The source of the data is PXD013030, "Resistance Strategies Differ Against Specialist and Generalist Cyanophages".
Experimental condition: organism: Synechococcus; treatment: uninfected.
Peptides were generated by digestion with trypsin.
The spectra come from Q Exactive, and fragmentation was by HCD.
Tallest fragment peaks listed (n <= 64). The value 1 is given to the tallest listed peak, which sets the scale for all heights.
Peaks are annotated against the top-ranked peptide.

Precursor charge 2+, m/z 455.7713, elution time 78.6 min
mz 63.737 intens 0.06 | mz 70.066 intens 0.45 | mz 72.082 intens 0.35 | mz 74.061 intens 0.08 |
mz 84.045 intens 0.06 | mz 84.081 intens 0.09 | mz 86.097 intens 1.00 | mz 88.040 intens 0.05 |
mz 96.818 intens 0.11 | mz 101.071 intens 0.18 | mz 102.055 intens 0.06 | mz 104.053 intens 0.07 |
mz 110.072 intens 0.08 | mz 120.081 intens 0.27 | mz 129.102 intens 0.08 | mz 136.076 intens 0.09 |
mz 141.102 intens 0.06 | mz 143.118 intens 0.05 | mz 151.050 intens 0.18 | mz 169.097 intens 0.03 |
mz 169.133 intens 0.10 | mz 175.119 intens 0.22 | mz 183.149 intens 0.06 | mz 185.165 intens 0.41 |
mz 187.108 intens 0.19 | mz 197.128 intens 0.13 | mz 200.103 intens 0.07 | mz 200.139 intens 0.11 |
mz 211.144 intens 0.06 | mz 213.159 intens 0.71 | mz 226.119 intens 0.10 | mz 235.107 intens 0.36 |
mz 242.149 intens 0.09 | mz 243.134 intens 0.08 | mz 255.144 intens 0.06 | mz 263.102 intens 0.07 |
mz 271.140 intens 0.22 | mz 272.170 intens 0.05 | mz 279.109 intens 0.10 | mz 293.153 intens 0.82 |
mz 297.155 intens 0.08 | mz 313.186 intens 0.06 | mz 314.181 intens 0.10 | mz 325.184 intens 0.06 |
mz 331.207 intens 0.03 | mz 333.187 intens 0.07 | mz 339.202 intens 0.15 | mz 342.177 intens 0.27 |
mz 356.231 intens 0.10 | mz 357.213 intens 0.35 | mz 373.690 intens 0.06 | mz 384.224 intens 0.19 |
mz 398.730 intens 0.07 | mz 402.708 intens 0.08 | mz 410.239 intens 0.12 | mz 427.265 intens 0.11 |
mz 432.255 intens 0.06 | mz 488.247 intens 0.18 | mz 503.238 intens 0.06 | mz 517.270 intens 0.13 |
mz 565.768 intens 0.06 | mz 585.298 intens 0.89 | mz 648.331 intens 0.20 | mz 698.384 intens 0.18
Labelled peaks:
y1	175.119
y4	488.247
y5	585.298
y5++	293.153
y6	698.384
b2	213.159
a2	185.165
internal IP-CO	183.149
internal IP	211.144
P immonium	70.066
V immonium	72.082
E-H2O immonium	84.045
L/I immonium	86.097
E immonium	102.055
Match: VLIPPSER (probable, 90%)
Precursor mass error: -0.4 ppm | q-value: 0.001 | Measured neutral mass: 909.528 Da | Order not fixed by the main ion series: V1-L2, P5-E7